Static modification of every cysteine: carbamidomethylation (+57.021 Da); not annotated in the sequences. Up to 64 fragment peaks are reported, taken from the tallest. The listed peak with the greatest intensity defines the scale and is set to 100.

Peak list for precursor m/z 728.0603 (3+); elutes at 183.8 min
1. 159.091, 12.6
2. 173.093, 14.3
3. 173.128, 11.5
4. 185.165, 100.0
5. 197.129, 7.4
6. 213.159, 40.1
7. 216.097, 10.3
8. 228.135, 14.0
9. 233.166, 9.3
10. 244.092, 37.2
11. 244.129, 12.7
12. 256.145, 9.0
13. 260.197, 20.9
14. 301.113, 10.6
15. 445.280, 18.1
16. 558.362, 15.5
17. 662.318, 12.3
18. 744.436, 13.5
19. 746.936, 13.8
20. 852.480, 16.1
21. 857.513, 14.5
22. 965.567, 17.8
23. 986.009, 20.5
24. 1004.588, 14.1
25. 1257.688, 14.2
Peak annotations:
- y2 +LK, 260.197
- y4 +GQ, 445.280
- y5 +L, 558.362
- y6 +W, 744.436
- y7 +L, 857.513
- y8 +F, 1004.588
- b2 +LV, 213.159
- a2, 185.165
- internal-QS, 216.097
- internal-VQ, 228.135
- internal-NE, 244.092
- internal-NEG, 301.113
- Imm-W, 159.091
Candidates, best first: {"LVNEGVQSVDHFLWLGQLK": "good"}
Modifications: none
Monoisotopic mass: 2181.1582 Da
Mass error: +0.4 ppm
Intensity explained: 67%
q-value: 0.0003
Observed mass: 2181.159 Da
Residues whose order the peaks leave open: L1-V2, N3-H11, G16-Q17, L18-K19

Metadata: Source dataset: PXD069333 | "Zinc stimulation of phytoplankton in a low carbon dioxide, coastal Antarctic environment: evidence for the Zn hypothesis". Sample conditions: organism: marine phytoplankton community (marine metagenome); material: seawater particulate biomass on GFF filter; setting: coastal Antarctic surface ocean, shipboard incubation. Proteins were subjected to digestion with trypsin. Acquired on Orbitrap Fusion.